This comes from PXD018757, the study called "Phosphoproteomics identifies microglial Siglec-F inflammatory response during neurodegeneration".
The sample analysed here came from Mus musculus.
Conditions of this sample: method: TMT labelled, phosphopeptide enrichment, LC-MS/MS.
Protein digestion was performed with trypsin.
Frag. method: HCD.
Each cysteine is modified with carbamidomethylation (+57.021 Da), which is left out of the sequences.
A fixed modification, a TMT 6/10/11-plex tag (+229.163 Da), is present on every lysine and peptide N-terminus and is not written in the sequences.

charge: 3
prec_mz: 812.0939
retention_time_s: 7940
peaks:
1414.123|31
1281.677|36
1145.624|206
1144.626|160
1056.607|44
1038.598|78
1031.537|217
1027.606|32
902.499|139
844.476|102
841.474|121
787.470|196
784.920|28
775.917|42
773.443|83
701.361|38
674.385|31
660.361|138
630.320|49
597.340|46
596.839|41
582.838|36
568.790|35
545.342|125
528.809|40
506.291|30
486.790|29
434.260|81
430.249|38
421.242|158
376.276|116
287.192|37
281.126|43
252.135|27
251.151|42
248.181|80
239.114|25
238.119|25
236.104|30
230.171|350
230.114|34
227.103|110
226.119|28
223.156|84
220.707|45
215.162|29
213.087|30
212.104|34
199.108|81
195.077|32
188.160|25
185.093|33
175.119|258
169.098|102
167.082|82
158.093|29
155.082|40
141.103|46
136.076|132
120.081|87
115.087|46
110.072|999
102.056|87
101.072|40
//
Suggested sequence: RASLS(ph)DLTHLEDIEGLTVR
ID confidence: tentative, 60%
Competing matches: RAS(ph)LSDLTHLEDIEGLTVR (speculative, 30%); RASLSDLT(ph)HLEDIEGLTVR (speculative, 5%)
The peaks do not settle the modification site.
Source protein: E3 ubiquitin-protein ligase rififylin (Rffl, Q6ZQM0) | Species: Mus musculus | Measured neutral mass: 2433.260 Da
Assigned peaks under the best match:
110.07 → Imm-H
230.17 → intact tag
175.12 → y1
1031.54 → y9
1145.62 → y10 isotope
787.47 → y7
1144.63 → y10
421.24 → b6-98^2+
902.50 → y8
545.34 → y5
841.47 → b6-98
102.06 → Imm-E
223.16 → int(HL-28)
597.34 → b9-98^2+ isotope
251.15 → int(HL)
596.84 → b9-98^2+
1281.68 → y11
674.39 → y6
158.09 → y1-17
239.11 → int(TH)